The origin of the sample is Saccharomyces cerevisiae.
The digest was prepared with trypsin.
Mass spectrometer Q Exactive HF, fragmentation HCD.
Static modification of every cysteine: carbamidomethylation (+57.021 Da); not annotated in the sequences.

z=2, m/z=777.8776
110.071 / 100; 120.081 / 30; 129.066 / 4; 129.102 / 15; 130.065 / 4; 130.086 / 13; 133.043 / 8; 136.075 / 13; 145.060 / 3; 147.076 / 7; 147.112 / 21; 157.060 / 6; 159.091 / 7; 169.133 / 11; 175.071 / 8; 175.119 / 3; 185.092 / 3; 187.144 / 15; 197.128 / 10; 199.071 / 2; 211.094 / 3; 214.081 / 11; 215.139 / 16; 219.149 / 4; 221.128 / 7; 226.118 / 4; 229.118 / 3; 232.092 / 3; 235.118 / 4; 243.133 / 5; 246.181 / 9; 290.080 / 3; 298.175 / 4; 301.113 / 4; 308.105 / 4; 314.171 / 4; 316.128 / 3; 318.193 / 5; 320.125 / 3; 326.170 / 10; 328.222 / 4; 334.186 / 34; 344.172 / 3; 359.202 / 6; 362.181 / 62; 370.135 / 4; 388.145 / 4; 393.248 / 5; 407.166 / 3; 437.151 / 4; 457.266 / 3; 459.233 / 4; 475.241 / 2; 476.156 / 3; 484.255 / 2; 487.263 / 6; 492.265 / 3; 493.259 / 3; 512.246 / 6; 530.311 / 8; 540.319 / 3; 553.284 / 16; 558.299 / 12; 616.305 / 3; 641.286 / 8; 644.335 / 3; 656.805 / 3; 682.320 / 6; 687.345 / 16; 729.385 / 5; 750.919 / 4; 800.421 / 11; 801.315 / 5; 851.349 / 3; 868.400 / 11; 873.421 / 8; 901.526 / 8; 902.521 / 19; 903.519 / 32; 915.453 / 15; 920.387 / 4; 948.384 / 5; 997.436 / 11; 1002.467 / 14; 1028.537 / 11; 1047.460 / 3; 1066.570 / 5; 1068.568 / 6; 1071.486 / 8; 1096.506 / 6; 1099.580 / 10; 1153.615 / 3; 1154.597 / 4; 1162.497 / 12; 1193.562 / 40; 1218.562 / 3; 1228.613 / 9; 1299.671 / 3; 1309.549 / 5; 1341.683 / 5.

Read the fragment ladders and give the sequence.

For precursor m/z 777.8776 and charge 2+: neutral mass 1553.741 Da.

Reading from the C-terminal end, the y series starts at water plus a proton (19.018):
y1 147.112: +128.094 = K
y2 246.181: +99.069 = V
y3 393.248: +147.067 = F
y4 553.284: +160.036 = C(+57.02)
y5 682.320: +129.036 = E
y6 868.400: +186.080 = W
y7 997.436: +129.036 = E
y8 1096.506: +99.070 = V
y9 1193.562: +97.056 = P
Whole peptide (MH+) minus the last y ion: 361.19 = residues not identified by this step

Beginning at a proton (1.007), read the b ions from the N-terminus:
b? 362.181: +361.174 = residues not identified by this step
b? 459.233: +97.052 = P
b? 558.299: +99.066 = V
b? 687.345: +129.046 = E
b? 873.421: +186.076 = W
b? 1002.467: +129.046 = E
b? 1162.497: +160.030 = C(+57.02)
b? 1309.549: +147.052 = F
Difference between MH+ less water and the last b ion: 227.19 = residues not identified by this step

Result: [361.174]PVEWECFVK, incomplete where a mass is shown.

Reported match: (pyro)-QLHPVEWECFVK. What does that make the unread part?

361.174 Da is (pyro)-QLH, whose residues add up to 361.175.
The whole peptide comes to 1553.734 Da, against 1553.741 measured.

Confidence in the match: 99%
Fragment assignments: 147.112 y1; 246.181 y2; 393.248 y3; 553.284 y4; 682.320 y5; 868.400 y6; 997.436 y7; 1096.506 y8; 1193.562 y9; 362.181 b3; 459.233 b4; 558.299 b5; 687.345 b6; 344.172 b6^2+; 873.421 b7; 1002.467 b8; 1162.497 b9; 1309.549 b10; 129.102 y1-H2O; 130.086 y1-NH3; 656.805 y10-H2O^2+; 197.128 a2; 334.186 a3; 229.118 int VE; 235.118 int HP; 290.080 int EC; 308.105 int CF; 316.128 int EW; 326.170 int PVE; 476.156 int WEC; 512.246 int PVEW; 641.286 int PVEWE; 801.315 int PVEWEC; 110.071 immonium H; 120.081 immonium F; 133.043 immonium C(cam); 159.091 immonium W